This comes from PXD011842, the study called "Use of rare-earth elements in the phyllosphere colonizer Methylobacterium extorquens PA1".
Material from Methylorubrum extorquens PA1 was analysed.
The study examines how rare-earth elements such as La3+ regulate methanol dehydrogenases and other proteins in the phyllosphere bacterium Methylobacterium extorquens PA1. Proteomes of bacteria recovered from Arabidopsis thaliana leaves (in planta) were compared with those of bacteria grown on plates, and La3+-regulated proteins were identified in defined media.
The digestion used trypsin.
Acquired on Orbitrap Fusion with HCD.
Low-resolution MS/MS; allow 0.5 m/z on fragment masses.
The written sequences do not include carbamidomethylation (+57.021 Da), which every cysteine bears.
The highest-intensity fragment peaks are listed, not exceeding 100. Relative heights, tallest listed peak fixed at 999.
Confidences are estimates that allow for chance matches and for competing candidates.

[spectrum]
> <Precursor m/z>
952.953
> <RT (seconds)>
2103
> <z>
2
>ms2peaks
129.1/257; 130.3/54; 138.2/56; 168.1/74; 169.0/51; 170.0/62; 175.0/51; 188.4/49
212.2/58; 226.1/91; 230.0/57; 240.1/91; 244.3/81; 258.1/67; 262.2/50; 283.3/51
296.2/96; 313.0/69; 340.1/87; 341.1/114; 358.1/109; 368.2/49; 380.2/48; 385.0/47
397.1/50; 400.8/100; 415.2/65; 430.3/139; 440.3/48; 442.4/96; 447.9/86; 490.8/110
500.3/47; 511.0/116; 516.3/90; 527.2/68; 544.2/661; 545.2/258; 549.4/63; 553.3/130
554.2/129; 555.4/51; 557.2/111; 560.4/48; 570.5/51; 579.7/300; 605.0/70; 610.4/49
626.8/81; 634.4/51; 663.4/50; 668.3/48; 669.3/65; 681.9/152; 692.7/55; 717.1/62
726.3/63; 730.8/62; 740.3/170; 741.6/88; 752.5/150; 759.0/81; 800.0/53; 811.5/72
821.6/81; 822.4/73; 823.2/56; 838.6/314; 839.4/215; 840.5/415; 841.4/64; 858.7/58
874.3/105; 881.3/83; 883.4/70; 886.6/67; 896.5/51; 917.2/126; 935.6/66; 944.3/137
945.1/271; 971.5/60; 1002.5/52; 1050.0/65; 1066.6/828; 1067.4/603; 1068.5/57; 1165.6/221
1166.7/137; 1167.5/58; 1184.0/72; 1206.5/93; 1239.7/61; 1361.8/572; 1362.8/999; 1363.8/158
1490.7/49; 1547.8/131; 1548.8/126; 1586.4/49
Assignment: NDKGEPVVPETADQYSR
How sure: almost certain
PTMs: none
Elemental formula: C80H125N23O31
Theoretical neutral mass: 1903.8912 Da
Intensity explained: 45%
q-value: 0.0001
Precursor neutral mass: 1903.891 Da
Order not shown by the fragments: N1-D2, P6-V7, P9-E10, Q14-Y15
Assigned peaks:
175.0 → y1
212.2 → b2-H2O
262.2 → y2
340.1 → b3-H2O
341.1 → b3-NH3
358.1 → b3
415.2 → b4
516.3 → a5
527.2 → b5-NH3
544.2 → b5
545.2 → b5 isotope
553.3 → y4
668.3 → y5
740.3 → b7
811.5 → a8
838.6 → y15^2+
840.5 → y7
841.4 → y7 isotope
944.3 → p-H2O^2+
1066.6 → y9
1067.4 → y9 isotope
1165.6 → y10
1166.7 → b11
1167.5 → b11 isotope
1361.8 → y12
1490.7 → y13
1547.8 → y14
1548.8 → y14 isotope